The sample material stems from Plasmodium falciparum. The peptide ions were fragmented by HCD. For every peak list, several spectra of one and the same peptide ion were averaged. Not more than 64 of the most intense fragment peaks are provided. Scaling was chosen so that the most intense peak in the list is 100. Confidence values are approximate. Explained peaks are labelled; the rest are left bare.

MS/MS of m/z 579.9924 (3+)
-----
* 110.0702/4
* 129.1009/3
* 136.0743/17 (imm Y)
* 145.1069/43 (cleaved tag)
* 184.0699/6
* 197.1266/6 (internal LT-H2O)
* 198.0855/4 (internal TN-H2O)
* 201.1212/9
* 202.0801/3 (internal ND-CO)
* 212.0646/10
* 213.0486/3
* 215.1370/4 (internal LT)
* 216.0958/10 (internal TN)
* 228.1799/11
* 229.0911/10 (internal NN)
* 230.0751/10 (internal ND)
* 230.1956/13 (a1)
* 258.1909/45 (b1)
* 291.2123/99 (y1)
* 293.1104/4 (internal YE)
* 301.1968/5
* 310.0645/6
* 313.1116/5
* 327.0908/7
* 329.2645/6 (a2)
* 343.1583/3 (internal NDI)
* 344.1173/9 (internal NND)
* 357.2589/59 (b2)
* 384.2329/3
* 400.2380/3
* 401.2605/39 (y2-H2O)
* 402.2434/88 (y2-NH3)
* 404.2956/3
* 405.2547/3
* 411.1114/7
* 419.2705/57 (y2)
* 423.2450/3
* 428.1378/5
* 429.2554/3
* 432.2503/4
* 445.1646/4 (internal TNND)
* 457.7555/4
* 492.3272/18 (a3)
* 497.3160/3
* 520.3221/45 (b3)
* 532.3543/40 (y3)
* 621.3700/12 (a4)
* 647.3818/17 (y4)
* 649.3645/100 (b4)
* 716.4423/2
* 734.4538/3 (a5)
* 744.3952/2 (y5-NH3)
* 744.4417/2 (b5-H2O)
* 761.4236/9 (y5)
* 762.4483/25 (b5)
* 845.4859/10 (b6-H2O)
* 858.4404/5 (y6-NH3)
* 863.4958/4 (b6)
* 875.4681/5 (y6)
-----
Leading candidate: [+144.1021]-LVYELTNNDIQK[+144.1021]
Reliability: 0.99
Modified residues: an iTRAQ 4-plex tag on the N-terminus and an iTRAQ 4-plex tag on K12; Chemical formula: C72[13C]6H128N18[15N]2O24; Calculated mass: 1736.9552 Da; Matched intensity: 88%; Stretches of unproven order: none